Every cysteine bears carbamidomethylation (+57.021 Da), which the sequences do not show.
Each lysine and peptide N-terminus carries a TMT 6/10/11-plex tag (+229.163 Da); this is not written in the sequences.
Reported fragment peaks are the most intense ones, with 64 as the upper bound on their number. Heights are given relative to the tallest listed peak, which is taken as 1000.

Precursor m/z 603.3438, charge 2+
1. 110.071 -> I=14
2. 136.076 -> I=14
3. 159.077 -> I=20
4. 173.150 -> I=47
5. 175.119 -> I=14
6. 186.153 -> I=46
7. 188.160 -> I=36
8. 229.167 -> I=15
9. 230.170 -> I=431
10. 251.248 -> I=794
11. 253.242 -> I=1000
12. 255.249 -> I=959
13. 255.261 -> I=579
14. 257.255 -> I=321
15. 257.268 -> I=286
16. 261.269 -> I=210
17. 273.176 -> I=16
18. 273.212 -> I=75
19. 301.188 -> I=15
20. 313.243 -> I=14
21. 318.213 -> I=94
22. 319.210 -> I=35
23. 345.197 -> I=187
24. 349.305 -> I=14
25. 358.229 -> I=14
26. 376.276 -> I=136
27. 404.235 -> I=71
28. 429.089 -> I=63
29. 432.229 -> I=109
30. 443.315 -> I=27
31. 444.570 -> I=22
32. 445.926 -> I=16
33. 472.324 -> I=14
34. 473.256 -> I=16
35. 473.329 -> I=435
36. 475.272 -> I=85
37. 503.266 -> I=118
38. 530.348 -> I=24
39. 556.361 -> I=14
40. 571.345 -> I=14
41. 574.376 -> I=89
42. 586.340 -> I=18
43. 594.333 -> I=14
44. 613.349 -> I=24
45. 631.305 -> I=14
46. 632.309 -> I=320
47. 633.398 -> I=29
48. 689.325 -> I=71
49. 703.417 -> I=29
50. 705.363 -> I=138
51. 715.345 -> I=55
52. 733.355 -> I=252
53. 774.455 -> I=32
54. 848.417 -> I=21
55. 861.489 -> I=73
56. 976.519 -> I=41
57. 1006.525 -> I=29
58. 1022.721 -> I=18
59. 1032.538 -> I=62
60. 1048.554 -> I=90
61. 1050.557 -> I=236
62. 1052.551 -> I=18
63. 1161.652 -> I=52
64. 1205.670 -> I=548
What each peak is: 230.170 -> cleaved tag, 345.197 -> b1, 376.276 -> y1, 404.235 -> a2, 432.229 -> b2, 473.329 -> y2, 475.272 -> a3, 503.266 -> b3, 556.361 -> y3-H2O, 574.376 -> y3, 594.333 -> prec-H2O(2+), 632.309 -> b4, 703.417 -> y4, 705.363 -> a5, 715.345 -> b5-H2O, 733.355 -> b5, 774.455 -> y5, 861.489 -> y6, 1205.670 -> prec
Peptide: DSAETPK
Estimated confidence: near certain
Runners-up: none close
Modified residues: only the fixed ones | Formula: C46[13C]8H90N10[15N]2O18 | Precursor error: +2.1 ppm | Intensity explained: 36% | Backbone bonds with an ion: 6 of 6 | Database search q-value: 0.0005 | Order not fixed by the main ion series: none

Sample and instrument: Derived from Cyprinodon variegatus. Experimental condition: run type: fraction series; material: liver; sex: male; TMT mix: 5 ethinyl estradiol 100 ng/L pools and 5 solvent control (DMSO) pools; time: 7 days exposure. The protease used was trypsin. The mass spectrometer used for acquisition was LTQ Orbitrap Elite.